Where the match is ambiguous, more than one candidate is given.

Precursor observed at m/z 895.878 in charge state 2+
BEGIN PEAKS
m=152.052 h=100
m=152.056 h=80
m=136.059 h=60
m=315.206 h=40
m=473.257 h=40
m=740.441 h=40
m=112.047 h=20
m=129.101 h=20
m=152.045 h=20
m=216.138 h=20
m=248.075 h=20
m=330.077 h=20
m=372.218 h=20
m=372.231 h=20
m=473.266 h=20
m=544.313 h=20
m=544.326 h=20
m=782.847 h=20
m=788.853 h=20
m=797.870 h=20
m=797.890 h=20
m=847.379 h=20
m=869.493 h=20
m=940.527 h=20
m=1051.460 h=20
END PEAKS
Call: SKGS[+79.9663]DS[+79.9663]EAEPVATGPAK
Posterior probability: 0.60
Not ruled out: S[+79.9663]KGS[+79.9663]DSEAEPVATGPAK (0.15); S[+79.9663]KGSDS[+79.9663]EAEPVATGPAK (0.10)
The peaks do not settle the modification site.
Source protein: Uncharacterized protein (CHLRE_02g102450v5, A0A2K3E2F3); Location: 67-83; Protein's organism: Chlamydomonas reinhardtii
Fragment matches under the best match: 315.206: y(3) | 372.218: y(4) | 473.266: y(5) | 544.313: y(6) | 740.441: y(8) | 869.493: y(9) | 940.527: y(10) | 216.138: b(2)

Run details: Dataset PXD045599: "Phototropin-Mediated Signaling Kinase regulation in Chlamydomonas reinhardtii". The sample was sourced from Chlamydomonas reinhardtii. The proteins were cleaved with trypsin. MS used: TripleTOF 5600.